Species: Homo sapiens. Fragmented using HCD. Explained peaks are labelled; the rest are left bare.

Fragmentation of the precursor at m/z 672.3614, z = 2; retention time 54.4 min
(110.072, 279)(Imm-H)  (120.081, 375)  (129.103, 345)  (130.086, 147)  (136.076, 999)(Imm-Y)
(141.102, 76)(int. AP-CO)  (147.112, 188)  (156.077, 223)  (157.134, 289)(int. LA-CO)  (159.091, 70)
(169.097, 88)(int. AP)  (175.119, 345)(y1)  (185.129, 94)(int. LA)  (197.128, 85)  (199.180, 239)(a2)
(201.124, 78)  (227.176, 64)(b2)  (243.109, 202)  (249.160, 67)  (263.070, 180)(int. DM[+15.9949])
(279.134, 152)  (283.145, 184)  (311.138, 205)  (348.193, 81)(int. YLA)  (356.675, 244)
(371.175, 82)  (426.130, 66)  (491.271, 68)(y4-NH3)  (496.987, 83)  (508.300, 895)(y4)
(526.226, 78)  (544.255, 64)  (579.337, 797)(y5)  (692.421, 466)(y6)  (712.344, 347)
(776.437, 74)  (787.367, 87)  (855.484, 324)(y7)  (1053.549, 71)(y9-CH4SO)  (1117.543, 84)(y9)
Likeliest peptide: LLDM[+15.9949]YLAPHVR, 0.99
Formula: C61H98N16O16S
Calculated monoisotopic mass: 1342.7067 Da
Matched intensity: 61%
Neutral mass: 1342.708 Da